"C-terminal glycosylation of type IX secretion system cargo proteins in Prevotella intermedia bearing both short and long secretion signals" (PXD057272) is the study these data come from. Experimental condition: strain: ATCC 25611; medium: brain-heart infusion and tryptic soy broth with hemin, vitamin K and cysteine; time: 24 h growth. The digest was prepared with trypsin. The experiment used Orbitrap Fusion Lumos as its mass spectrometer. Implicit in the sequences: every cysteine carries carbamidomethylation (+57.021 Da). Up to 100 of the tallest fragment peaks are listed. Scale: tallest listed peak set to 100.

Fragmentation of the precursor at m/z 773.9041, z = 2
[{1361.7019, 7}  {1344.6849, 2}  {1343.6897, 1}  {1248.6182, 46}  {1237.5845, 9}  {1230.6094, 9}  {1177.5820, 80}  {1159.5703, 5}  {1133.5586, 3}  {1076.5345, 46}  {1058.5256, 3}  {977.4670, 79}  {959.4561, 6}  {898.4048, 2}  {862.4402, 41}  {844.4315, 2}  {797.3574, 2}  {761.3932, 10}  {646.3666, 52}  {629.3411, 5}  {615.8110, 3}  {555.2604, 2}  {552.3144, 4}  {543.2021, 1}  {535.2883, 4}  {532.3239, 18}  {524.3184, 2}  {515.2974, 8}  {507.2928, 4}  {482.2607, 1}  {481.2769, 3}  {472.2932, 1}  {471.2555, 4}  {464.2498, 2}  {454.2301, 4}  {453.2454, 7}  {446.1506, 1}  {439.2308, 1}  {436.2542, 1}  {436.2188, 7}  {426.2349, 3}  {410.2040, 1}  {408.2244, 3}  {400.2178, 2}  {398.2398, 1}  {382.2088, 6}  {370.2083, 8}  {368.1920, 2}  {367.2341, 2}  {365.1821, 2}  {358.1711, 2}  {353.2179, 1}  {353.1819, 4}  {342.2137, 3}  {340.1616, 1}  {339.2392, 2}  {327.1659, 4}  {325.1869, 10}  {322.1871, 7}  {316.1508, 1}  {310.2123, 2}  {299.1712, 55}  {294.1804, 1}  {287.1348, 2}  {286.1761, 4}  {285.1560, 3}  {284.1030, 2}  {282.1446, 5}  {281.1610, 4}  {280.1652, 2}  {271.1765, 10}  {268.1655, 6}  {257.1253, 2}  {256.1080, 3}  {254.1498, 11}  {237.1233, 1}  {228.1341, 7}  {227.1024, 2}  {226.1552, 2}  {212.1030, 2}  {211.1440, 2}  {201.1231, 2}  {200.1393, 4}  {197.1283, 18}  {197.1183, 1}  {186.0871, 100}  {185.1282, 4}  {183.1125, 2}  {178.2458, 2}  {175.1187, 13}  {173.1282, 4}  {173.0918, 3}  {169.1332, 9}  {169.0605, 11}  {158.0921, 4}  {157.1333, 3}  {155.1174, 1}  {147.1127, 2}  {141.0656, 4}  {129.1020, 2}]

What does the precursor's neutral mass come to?
It is 1545.794 Da, since (m/z − 1.00728) × 2 gives that value.

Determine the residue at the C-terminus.
The residue is arginine (R).

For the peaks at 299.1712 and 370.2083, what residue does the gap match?
The match is alanine (A): gap 71.0371, residue mass 71.0371.

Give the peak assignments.
175.12  y1
322.19  y2
532.32  y4
646.37  y5
761.39  y6
862.44  y7
977.47  y8
1076.53  y9
1177.58  y10
1248.62  y11
1361.70  y12
186.09  b2
299.17  b3
370.21  b4
471.26  b5
515.30  y4-NH3
629.34  y5-NH3
844.43  y7-H2O
959.46  y8-H2O
1058.53  y9-H2O
1159.57  y10-H2O
1230.61  y11-H2O
615.81  y11-H2O(2+)
1343.69  y12-H2O
1344.68  y12-NH3
169.06  b2-NH3
281.16  b3-H2O
282.14  b3-NH3
353.18  b4-NH3
453.25  b5-H2O
454.23  b5-NH3
552.31  b6-H2O
158.09  a2
271.18  a3
342.21  a4
157.13  LA-CO internal
173.09  AT internal
173.13  TV-CO internal
183.11  TV-H2O internal
185.13  LA internal
200.14  NL-CO internal
201.12  TV internal
211.14  PL internal
212.10  NP internal
228.13  NL internal
268.17  LAT-H2O internal
286.18  LAT internal
316.15  TVD internal
325.19  NPL internal
400.22  NLAT internal
446.15  DTDN internal

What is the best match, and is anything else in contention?
ANLATVDTDNPLFR
Confidence in the match: highly likely